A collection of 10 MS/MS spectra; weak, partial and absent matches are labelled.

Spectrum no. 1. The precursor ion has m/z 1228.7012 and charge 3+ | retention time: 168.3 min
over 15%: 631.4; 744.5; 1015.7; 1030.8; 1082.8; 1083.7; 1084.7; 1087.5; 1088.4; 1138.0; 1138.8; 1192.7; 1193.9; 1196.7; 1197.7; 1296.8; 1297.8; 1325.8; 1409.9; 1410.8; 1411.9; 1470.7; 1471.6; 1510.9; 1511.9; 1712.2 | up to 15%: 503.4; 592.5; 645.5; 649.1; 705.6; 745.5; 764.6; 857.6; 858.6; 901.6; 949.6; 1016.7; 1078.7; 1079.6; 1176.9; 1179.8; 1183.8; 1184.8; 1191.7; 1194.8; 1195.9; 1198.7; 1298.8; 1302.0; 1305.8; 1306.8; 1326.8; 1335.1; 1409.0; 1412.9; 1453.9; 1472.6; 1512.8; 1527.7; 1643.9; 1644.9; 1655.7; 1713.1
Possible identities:
1. (+304.21)-QVIQQNPALLPALLQ(+0.98)QLGQENPQLLQQISR (very weak)
2. (+304.21)-QVIQQNPALLPALLQQ(+0.98)LGQENPQLLQQISR (very weak)
3. (+304.21)-QVIQQNPALLPALLQQLGQEN(+0.98)PQLLQQISR (very weak)
4. (+304.21)-QVIQQNPALLPALLQQLGQENPQLLQQISR at M+1 (very weak)
Measured neutral mass: 3683.082 Da
Labelled peaks (best match):
503.4	y4
631.4	y5
744.5	y6
857.6	y7
1082.8	y9
1196.7	y10
1325.8	y11
1453.9	y12
1510.9	y13
1138.0	y20 2+
645.5	b3
901.6	b5
1015.7	b6
1183.8	b8
1296.8	b9
1409.9	b10
1087.5	b17 2+
1302.0	b21 2+
1527.7	b25 2+
1655.7	b27 2+
1712.2	b28 2+
1179.8	y10-NH3
1078.7	b17-H2O 2+
858.6	y7 isotope
1016.7	b6 isotope
1083.7	y9 isotope
1184.8	b8 isotope
1197.7	y10 isotope
1297.8	b9 isotope
1326.8	y11 isotope
1410.8	b10 isotope
1511.9	y13 isotope

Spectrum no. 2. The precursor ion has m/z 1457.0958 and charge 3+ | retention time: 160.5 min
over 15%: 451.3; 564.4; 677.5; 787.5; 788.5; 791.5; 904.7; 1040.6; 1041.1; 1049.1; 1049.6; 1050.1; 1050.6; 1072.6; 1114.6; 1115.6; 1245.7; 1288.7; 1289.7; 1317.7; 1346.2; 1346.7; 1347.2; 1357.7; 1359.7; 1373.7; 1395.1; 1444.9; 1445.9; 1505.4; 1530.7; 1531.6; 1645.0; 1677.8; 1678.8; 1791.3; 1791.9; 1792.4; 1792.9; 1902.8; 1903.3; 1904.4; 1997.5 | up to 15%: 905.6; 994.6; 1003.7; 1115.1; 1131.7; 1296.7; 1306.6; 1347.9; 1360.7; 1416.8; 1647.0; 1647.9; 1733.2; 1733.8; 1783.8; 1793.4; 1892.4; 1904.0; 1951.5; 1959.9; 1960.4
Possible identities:
1. (+304.21)-APISNPGMSEAGNFGGNSFMPAN(+0.98)GLTVAQNQVLNLIK(+304.21) at M+1 (moderate)
2. (+304.21)-APISNPGMSEAGNFGGN(+0.98)SFMPANGLTVAQNQVLNLIK(+304.21) at M+1 (very weak)
From protein: Replication protein A 32 kDa subunit (RPA2, P15927)
Measured neutral mass: 4368.266 Da (M+1 peak)
Labelled peaks (best match):
451.3	y1
564.4	y2
677.5	y3
791.5	y4
904.7	y5
1003.7	y6
1131.7	y7
1245.7	y8
1373.7	y9
1444.9	y10
1645.0	y12
1049.6	y17 2+
1115.6	y18 2+
1317.7	y22 2+
1346.7	y23 2+
1505.4	y26 2+
1791.3	y32 2+
1892.4	y34 2+
1997.5	y36 2+
787.5	b5
1072.6	b8
1288.7	b10
1359.7	b11
1416.8	b12
1530.7	b13
1677.8	b14
1791.9	b16
1903.3	b35 2+
1959.9	b36 2+
788.5	b5 isotope
905.6	y5 isotope
1289.7	b10 isotope
1360.7	b11 isotope
1445.9	y10 isotope
1678.8	b14 isotope

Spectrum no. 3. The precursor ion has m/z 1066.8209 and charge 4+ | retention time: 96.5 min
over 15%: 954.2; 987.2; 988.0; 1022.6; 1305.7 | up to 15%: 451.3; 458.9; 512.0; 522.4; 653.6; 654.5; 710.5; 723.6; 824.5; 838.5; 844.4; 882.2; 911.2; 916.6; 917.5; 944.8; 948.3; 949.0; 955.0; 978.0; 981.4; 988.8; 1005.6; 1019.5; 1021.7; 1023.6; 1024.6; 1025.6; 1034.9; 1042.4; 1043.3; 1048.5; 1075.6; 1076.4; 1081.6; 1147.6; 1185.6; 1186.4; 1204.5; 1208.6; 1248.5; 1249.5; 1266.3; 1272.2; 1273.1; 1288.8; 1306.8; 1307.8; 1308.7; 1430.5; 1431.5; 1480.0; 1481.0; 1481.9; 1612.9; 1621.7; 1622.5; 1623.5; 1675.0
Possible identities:
1. (+304.21)-RVSGPDPK(+304.21)PGSN(+0.98)C(+57.02)SPAQSVLSEVPSVPTNGMAK(+304.21) (moderate)
2. (+304.21)-RVSGPDPK(+304.21)PGSNC(+57.02)SPAQSVLSEVPSVPTNGMAK(+304.21) at M+1 (very weak)
3. (+304.21)-RVSGPDPK(+304.21)PGSNC(+57.02)SPAQ(+0.98)SVLSEVPSVPTNGMAK(+304.21) (very weak)
From protein: Ubiquitin-like modifier-activating enzyme 1 (UBA1, P22314)
Measured neutral mass: 4263.254 Da
Labelled peaks (best match):
522.4	y2
710.5	y4
1022.6	y7
512.0	y7 2+
1305.7	y10
1675.0	y27 2+
916.6	b6
458.9	b6 2+
954.2	b22 3+
1480.0	b23 2+
987.2	b23 3+
917.5	b6 isotope
1023.6	y7 isotope
1306.8	y10 isotope

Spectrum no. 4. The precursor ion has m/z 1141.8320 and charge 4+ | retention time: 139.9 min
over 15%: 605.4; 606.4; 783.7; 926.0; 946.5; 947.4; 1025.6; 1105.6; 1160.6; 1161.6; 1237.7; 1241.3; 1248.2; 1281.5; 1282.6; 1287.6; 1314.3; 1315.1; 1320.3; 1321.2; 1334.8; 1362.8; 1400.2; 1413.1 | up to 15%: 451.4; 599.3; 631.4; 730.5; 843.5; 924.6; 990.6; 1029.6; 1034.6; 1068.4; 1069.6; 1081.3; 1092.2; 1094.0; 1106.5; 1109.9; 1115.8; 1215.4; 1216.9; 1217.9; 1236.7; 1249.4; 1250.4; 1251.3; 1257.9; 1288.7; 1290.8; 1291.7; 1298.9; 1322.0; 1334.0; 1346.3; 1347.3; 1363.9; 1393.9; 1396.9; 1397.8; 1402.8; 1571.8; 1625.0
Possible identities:
1. (+304.21)-LPGFK(+304.21)M(+15.99)YPIDFEK(+304.21)DDDSN(+0.98)FHMDFIVAASNLR at M+2 (moderate)
2. (+304.21)-LPGFK(+304.21)M(+15.99)YPIDFEK(+304.21)DDDSNFHMDFIVAASNLR at M+3 (very weak)
3. (+304.21)-LP(+15.99)GFK(+304.21)MYPIDFEK(+304.21)DDDSNFHMDFIVAASNLR at M+3 (very weak)
From protein: Ubiquitin-like modifier-activating enzyme 1 (UBA1, P22314)
Measured neutral mass: 4563.299 Da (M+2 peak)
Labelled peaks (best match):
631.4	y6
730.5	y7
843.5	y8
990.6	y9
1105.6	y10
1236.7	y11
1315.1	y20 2+
1298.9	b6
1248.2	b13 2+
1109.9	b20 3+
1034.6	y18 2+ or y24 3+
1106.5	y10 isotope

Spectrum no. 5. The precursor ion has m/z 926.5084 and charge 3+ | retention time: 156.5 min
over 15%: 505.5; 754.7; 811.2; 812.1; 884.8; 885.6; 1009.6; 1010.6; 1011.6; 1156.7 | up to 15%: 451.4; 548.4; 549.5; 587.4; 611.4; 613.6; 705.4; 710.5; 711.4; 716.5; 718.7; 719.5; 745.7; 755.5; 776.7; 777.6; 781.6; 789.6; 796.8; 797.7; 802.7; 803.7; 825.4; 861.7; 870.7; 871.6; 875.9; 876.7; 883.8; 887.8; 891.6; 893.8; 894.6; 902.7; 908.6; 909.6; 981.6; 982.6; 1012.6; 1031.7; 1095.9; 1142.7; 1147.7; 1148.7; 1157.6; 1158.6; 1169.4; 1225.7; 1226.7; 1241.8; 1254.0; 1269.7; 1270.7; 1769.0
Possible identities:
1. (+304.21)-LHLSGIDANPNALFPPVEFPAPR at M+1 (weak)
2. (+304.21)-LHLSGIDAN(+0.98)PNALFPPVEFPAPR (very weak)
3. (+304.21)-LHLSGIDANPN(+0.98)ALFPPVEFPAPR (very weak)
From protein: Fatty acid synthase (FASN, P49327)
Measured neutral mass: 2776.503 Da (M+1 peak)
Labelled peaks (best match):
587.4	y5
716.5	y6
1009.6	y9
505.5	y9 2+
1156.7	y10
1269.7	y11
776.7	y14 2+
1225.7	b9
613.6	b9 2+
754.7	b12 2+
811.2	b13 2+
884.8	b14 2+
981.6	b16 2+
1095.9	b18 2+
1169.4	b19 2+
908.6	b6-NH3
875.9	b14-H2O 2+ or b14-NH3 2+
1010.6	y9 isotope
1157.6	y10 isotope
1226.7	b9 isotope
1270.7	y11 isotope

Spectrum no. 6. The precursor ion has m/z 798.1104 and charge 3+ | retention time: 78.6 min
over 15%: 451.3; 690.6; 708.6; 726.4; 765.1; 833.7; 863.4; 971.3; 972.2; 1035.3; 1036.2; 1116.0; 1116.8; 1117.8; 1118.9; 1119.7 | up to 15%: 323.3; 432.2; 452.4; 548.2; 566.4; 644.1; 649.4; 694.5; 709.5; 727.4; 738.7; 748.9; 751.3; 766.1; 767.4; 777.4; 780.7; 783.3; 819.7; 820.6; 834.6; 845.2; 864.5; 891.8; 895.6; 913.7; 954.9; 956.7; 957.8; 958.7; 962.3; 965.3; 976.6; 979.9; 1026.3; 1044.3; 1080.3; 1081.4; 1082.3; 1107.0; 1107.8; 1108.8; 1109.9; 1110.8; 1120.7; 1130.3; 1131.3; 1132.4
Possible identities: unidentified
Measured neutral mass: 2391.309 Da

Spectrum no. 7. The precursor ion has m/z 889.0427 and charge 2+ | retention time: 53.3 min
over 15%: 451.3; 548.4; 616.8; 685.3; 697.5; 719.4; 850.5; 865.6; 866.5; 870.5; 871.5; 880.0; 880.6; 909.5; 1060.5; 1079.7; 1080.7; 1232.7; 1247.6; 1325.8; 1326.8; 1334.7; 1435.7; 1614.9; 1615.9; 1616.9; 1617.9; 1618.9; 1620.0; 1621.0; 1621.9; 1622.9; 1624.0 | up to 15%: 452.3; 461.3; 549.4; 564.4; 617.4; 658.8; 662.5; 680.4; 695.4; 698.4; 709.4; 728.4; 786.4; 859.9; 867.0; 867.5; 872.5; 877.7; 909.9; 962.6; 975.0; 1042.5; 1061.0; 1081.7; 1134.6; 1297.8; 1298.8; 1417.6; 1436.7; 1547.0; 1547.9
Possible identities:
1. (+304.21)-RVHPVSTMIK(+304.21) at M+1 (very strong)
Calculated mass: 1775.0737 Da
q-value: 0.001
From protein: L-lactate dehydrogenase A chain (LDHA, P00338)
Measured neutral mass: 1776.071 Da (M+1 peak)
Labelled peaks:
451.3	y1
564.4	y2
695.4	y3
1079.7	y7
461.3	b1
697.5	b3
1325.8	b9
1298.8	y9-NH3
680.4	b3-NH3
962.6	b6-H2O
865.6	y5-H2O or a5
1297.8	y9-H2O or a9
452.3	y1 isotope
698.4	b3 isotope
1080.7	y7 isotope
1326.8	b9 isotope

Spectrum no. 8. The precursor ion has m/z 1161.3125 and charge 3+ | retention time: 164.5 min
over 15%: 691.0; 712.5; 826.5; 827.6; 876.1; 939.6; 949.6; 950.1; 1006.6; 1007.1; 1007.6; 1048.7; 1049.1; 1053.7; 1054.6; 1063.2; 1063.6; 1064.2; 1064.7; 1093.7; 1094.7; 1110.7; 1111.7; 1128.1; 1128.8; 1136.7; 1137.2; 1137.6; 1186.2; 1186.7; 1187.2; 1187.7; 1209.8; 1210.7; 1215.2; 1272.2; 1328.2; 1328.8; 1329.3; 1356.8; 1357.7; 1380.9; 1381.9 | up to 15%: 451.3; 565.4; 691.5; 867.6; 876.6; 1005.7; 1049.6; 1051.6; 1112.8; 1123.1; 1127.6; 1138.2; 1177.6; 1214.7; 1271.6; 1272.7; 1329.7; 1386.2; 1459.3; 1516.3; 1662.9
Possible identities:
1. (+304.21)-QK(+304.21)VEGTEPTTAFNLFVGN(+0.98)LNFNK(+304.21) (weak)
2. (+304.21)-Q(+0.98)K(+304.21)VEGTEPTTAFNLFVGNLNFNK(+304.21) (very weak)
3. (+304.21)-QK(+304.21)VEGTEPTTAFN(+0.98)LFVGNLNFNK(+304.21) (very weak)
From protein: Nucleolin (NCL, P19338)
Measured neutral mass: 3480.916 Da
Labelled peaks (best match):
451.3	y1
565.4	y2
712.5	y3
826.5	y4
939.6	y5
1054.6	y6
1111.7	y7
1210.7	y8
1051.6	y16 2+
1093.7	b4
1380.9	b7
691.0	b7 2+
876.1	b11 2+
949.6	b12 2+
1006.6	b13 2+
1063.2	b14 2+
1136.7	b15 2+
1186.2	b16 2+
1214.7	b17 2+
1272.2	b18 2+
1328.8	b19 2+
1386.2	b20 2+
1459.3	b21 2+
1516.3	b22 2+
1662.9	b10-NH3
1127.6	b15-H2O 2+
827.6	y4 isotope
1112.8	y7 isotope
1381.9	b7 isotope

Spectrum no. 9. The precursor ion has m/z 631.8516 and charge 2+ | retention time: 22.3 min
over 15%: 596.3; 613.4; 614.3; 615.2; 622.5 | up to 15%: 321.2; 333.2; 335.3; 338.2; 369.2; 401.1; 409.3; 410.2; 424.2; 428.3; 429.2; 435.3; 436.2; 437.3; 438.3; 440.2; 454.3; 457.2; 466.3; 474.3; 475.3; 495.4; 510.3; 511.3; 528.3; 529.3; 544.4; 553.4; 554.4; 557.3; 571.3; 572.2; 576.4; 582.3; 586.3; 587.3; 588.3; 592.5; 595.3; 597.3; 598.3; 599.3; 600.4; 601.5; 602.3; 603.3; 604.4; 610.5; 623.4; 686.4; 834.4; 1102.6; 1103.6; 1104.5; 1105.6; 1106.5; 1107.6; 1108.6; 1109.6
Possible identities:
1. (+304.21)-RDEERPR at M+1 (strong)
Calculated mass: 1260.6859 Da
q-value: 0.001
From protein: Eukaryotic translation initiation factor 3 subunit A (EIF3A, Q14152)
Measured neutral mass: 1261.689 Da (M+1 peak)
Labelled peaks:
428.3	y3
557.3	y4
686.4	y5
576.4	b2
834.4	b4
410.2	y3-H2O
622.5	precursor-H2O 2+

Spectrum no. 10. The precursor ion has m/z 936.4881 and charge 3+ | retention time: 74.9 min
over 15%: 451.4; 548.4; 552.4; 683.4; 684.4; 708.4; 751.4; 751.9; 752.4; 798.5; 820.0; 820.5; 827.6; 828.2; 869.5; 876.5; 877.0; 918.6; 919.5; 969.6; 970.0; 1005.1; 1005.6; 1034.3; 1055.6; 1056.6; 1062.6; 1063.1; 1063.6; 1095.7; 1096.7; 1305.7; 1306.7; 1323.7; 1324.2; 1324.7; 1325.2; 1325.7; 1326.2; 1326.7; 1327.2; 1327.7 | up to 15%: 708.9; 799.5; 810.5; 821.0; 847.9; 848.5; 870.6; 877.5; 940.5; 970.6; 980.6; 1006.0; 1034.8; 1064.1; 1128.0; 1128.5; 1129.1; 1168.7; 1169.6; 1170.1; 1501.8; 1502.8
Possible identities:
1. (+304.21)-NK(+304.21)EDQYDHLDAADMTK(+304.21) at M+1 (strong)
Calculated mass: 2805.4425 Da
From protein: Heat shock 70 kDa protein 4 (HSPA4, P34932)
Measured neutral mass: 2806.442 Da (M+1 peak)
Labelled peaks:
451.4	y1
552.4	y2
683.4	y3
798.5	y4
869.5	y5
940.5	y6
1055.6	y7
1168.7	y8
1305.7	y9
980.6	b3
1095.7	b4
548.4	b4 2+
1501.8	b7
751.4	b7 2+
820.0	b8 2+
876.5	b9 2+
1005.1	b12 2+
1062.6	b13 2+
1128.0	b14 2+
1169.6	b15-H2O 2+
969.6	b11 2+ or y14-H2O 2+
684.4	y3 isotope
799.5	y4 isotope
870.6	y5 isotope
1056.6	y7 isotope
1096.7	b4 isotope
1306.7	y9 isotope
1502.8	b7 isotope

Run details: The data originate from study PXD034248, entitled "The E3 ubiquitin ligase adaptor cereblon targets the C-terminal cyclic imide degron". Source organism: Homo sapiens. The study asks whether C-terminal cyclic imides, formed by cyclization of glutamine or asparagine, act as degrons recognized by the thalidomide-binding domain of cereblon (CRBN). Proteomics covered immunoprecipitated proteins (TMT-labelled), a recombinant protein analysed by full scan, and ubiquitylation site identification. The proteins were cleaved with trypsin. MS/MS fragmentation: CID. Fragment m/z values are accurate only to about 0.5.